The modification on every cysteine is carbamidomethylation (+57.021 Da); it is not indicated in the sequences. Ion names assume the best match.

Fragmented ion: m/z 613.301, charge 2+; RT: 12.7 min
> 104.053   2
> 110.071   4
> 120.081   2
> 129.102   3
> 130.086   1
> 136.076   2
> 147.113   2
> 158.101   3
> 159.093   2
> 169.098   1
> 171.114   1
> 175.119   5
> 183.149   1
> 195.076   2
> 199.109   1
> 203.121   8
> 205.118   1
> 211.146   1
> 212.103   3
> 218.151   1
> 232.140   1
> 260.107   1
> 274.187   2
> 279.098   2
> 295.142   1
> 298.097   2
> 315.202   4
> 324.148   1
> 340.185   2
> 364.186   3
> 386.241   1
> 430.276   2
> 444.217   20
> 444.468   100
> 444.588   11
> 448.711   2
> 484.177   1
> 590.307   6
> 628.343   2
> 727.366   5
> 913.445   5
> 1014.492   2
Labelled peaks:
110.071 → Imm-H
159.093 → Imm-W
175.119 → y1
195.076 → b2-NH3
212.103 → b2
232.140 → y2
295.142 → b3-H2O
364.186 → y6++
430.276 → y4
448.711 → y7-NH3++
590.307 → y5
727.366 → y6
913.445 → y7
1014.492 → y8
Best hit: NPTWHCVVGR [secure]
Modifications: only the fixed ones | Chemical formula: C53H80N18O14S | Intensity explained: 19% | Bonds covered: 7 of 9 | Protein: Dynein light chain 1, cytoplasmic (CSKR_110055, A0A8T1MYN1) | Location: 51-60 | Termini: one end was not made by the enzyme

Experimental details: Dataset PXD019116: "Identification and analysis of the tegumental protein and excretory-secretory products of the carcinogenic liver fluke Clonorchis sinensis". Organisms in this study: Rattus norvegicus and Clonorchis sinensis. Experimental condition: time: adult stage. The peptides come from proteins digested with trypsin. Source instrument: LTQ Orbitrap Elite.